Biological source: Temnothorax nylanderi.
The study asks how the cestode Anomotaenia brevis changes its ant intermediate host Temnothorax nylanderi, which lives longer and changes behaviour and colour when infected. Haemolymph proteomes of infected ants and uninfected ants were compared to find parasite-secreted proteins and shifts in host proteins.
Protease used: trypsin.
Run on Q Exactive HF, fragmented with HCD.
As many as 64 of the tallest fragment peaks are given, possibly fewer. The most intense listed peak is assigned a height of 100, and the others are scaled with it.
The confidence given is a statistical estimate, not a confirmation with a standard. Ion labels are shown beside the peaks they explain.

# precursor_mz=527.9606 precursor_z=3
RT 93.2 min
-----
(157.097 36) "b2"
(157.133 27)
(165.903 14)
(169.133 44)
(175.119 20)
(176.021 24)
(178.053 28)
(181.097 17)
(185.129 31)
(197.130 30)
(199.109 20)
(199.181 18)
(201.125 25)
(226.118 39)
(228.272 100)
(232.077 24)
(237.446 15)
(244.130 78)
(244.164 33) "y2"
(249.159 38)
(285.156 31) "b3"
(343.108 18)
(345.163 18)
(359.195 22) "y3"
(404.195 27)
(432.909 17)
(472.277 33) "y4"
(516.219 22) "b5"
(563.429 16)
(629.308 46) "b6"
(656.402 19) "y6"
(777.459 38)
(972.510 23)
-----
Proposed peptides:
1. GVQC[Carbamidomethyl]ALPTVALIDKP	0.99
Modifications: carbamidomethylation on C4; Mass error: +0.2 ppm; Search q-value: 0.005; Protein match: Ant venom allergen Sol i 2/4 domain-containing protein (DBV15_11912, A0A4S2KN37); Residues whose order the peaks leave open: G1-V2, C4-A5, P7-V9, A10-L11, K14-P15